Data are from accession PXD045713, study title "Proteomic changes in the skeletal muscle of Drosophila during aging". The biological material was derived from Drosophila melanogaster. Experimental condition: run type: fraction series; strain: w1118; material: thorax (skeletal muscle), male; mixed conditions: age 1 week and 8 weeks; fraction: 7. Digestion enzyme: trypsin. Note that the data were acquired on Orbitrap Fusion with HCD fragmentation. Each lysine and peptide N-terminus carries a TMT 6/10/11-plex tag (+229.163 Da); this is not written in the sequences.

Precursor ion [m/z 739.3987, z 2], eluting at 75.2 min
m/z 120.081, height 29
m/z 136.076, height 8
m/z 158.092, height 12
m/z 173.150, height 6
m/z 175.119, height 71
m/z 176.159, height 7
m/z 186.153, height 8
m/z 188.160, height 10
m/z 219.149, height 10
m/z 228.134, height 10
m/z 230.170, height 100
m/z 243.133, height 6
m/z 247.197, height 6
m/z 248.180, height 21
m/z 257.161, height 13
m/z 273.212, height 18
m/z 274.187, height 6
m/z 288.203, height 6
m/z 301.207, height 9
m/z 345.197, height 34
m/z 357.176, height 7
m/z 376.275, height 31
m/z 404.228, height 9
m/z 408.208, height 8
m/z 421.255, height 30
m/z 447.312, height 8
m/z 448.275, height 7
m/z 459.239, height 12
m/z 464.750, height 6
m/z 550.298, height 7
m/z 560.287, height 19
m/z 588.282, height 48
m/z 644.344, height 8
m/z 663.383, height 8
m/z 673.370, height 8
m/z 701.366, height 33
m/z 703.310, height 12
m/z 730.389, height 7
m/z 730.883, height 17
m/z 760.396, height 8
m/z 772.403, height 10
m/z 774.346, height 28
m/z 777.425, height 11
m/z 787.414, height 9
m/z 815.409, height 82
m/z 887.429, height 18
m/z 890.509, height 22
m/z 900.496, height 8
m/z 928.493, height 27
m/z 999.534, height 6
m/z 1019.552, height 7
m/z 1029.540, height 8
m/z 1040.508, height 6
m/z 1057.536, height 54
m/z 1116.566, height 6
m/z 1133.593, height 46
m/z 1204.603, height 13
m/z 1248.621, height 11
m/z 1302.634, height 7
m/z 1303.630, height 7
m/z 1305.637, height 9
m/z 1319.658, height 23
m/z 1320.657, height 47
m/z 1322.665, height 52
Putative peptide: DNELNLEFVR
Conf.: 0.99
Modified residues: only the fixed ones | Molecular formula: C62[13C]4H105N16[15N]O21 | Theoretical neutral mass: 1476.7775 Da | Precursor mass error: +3.6 ppm | Intensity explained: 66% | Protein match: rRNA methyltransferase 3, mitochondrial (CG14100, Q9VW14) | Location: 104-113 | Order not fixed by the main ion series: none
Annotation:
m/z 120.081, height 29, annotation Imm-F
m/z 136.076, height 8, annotation none
m/z 158.092, height 12, annotation y1-17
m/z 173.150, height 6, annotation none
m/z 175.119, height 71, annotation y1
m/z 176.159, height 7, annotation none
m/z 186.153, height 8, annotation none
m/z 188.160, height 10, annotation none
m/z 219.149, height 10, annotation none
m/z 228.134, height 10, annotation internal LN
m/z 230.170, height 100, annotation whole tag
m/z 243.133, height 6, annotation internal EL
m/z 247.197, height 6, annotation none
m/z 248.180, height 21, annotation none
m/z 257.161, height 13, annotation y2-17
m/z 273.212, height 18, annotation none
m/z 274.187, height 6, annotation y2
m/z 288.203, height 6, annotation none
m/z 301.207, height 9, annotation none
m/z 345.197, height 34, annotation b1
m/z 357.176, height 7, annotation internal NEL
m/z 376.275, height 31, annotation none
m/z 404.228, height 9, annotation y3-17
m/z 408.208, height 8, annotation none
m/z 421.255, height 30, annotation y3
m/z 447.312, height 8, annotation none
m/z 448.275, height 7, annotation none
m/z 459.239, height 12, annotation b2
m/z 464.750, height 6, annotation none
m/z 550.298, height 7, annotation y4
m/z 560.287, height 19, annotation a3
m/z 588.282, height 48, annotation b3
m/z 644.344, height 8, annotation none
m/z 663.383, height 8, annotation y5
m/z 673.370, height 8, annotation a4
m/z 701.366, height 33, annotation b4
m/z 703.310, height 12, annotation none
m/z 730.389, height 7, annotation precursor-18^2
m/z 730.883, height 17, annotation precursor-17^2
m/z 760.396, height 8, annotation y6-17
m/z 772.403, height 10, annotation none
m/z 774.346, height 28, annotation none
m/z 777.425, height 11, annotation y6
m/z 787.414, height 9, annotation a5
m/z 815.409, height 82, annotation b5
m/z 887.429, height 18, annotation none
m/z 890.509, height 22, annotation y7
m/z 900.496, height 8, annotation a6
m/z 928.493, height 27, annotation b6
m/z 999.534, height 6, annotation none
m/z 1019.552, height 7, annotation y8
m/z 1029.540, height 8, annotation a7
m/z 1040.508, height 6, annotation b7-17
m/z 1057.536, height 54, annotation b7
m/z 1116.566, height 6, annotation y9-17
m/z 1133.593, height 46, annotation y9
m/z 1204.603, height 13, annotation b8
m/z 1248.621, height 11, annotation none
m/z 1302.634, height 7, annotation none
m/z 1303.630, height 7, annotation none
m/z 1305.637, height 9, annotation none
m/z 1319.658, height 23, annotation none
m/z 1320.657, height 47, annotation none
m/z 1322.665, height 52, annotation none